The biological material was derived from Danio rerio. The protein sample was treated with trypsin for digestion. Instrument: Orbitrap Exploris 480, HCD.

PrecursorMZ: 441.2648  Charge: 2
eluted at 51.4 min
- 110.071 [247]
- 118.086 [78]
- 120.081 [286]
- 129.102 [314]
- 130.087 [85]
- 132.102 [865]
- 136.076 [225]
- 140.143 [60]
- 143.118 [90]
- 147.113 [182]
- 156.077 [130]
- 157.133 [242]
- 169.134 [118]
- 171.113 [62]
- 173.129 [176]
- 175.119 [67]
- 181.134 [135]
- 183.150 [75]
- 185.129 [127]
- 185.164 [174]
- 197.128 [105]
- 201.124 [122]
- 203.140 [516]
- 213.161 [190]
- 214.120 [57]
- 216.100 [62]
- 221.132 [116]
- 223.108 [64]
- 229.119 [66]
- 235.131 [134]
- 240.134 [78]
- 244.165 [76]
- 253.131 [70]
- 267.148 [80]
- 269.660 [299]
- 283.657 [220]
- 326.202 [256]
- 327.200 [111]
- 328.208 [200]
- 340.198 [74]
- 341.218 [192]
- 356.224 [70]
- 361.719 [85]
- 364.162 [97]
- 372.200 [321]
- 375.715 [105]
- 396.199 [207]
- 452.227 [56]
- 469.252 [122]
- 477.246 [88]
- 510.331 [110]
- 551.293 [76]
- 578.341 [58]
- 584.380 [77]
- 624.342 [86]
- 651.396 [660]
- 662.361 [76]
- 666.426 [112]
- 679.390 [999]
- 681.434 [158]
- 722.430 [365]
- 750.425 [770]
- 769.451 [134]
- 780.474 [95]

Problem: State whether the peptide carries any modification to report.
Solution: None.

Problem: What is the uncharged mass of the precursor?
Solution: 880.515 Da, obtained as 2 × (m/z − 1.00728).

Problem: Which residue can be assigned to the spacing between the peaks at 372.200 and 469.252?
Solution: Between the peaks lies a gap of 97.052, matching proline (P), for which the residue mass is 97.053.

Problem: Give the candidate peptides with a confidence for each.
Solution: TNRPPLAL - 0.99

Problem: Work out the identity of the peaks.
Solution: b6 679.39, y1 132.10, b7 750.43, a6 651.40, y2 203.14, a7 722.43, b3 372.20, b5(2+) 283.66, b4(2+) 235.13, y2-18 185.13, b4 469.25, y6 666.43, y5 510.33, b7(2+) 375.72, y7 780.47, b6-17 662.36, b6(2+) 340.20, b2 216.10, b4-17 452.23

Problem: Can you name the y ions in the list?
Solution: y1, y2, y5, y6 and y7.